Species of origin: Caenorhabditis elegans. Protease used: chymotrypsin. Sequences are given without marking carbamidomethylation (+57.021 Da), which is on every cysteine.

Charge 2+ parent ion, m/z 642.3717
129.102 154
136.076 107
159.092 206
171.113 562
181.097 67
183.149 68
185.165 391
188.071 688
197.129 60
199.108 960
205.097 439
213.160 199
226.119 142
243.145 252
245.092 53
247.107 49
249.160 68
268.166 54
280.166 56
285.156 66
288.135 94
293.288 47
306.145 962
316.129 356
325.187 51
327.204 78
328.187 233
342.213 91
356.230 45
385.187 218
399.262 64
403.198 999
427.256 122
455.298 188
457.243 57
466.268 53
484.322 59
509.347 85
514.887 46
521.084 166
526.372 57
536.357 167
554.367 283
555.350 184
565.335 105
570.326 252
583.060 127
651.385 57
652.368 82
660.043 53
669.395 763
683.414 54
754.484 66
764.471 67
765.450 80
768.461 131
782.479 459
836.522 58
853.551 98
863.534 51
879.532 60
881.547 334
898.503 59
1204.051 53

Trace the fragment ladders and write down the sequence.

The precursor m/z of 642.3717 at charge 2+ translates to a neutral mass of 1282.729 Da.

y ladder from the C-terminus, baseline water + proton = 19.018:
y1 205.097: +186.079 = W
y2 306.145: +101.048 = T
y3 403.198: +97.053 = P
Last y -> MH+ (whole peptide): 880.54 = a gap that this step does not resolve

In the b series, reading runs from the N-terminus and begins at a proton (1.007):
b2 213.160: +212.153 = a gap, perhaps L/I + V
b3 327.204: +114.044 = N
b4 455.298: +128.094 = K
b5 554.367: +99.069 = V
b6 669.395: +115.028 = D
b7 782.479: +113.084 = L/I
b8 881.547: +99.068 = V
Beyond the last b ion, up to the whole peptide (MH+, less water): 384.18 = a gap that this step does not resolve

Together the steps give <212.153>NKVDLVPTW, with each open stretch written as its mass. L = Leu or Ile.

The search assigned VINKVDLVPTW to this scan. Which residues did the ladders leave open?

VI weighs 212.152, for the gap of 212.153.
Total: 1282.729 Da calculated, 1282.729 Da from the precursor.

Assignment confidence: almost certain, 99%
Labelled peaks: {"159.092": "W immonium", "171.113": "internal PT-CO", "181.097": "internal PT-H2O", "185.165": "a2", "197.129": "internal VP", "199.108": "internal PT", "205.097": "y1", "213.160": "b2", "243.145": "internal NK", "288.135": "y2-H2O", "306.145": "y2", "327.204": "b3", "328.187": "internal VDL", "342.213": "internal NKV", "356.230": "internal INK", "385.187": "y3-H2O", "403.198": "y3", "427.256": "internal VDLV", "455.298": "b4", "457.243": "internal NKVD", "526.372": "a5", "536.357": "b5-H2O", "554.367": "b5", "651.385": "b6-H2O", "652.368": "b6-NH3", "669.395": "b6", "754.484": "a7", "764.471": "b7-H2O", "765.450": "b7-NH3", "782.479": "b7", "853.551": "a8", "863.534": "b8-H2O", "881.547": "b8"}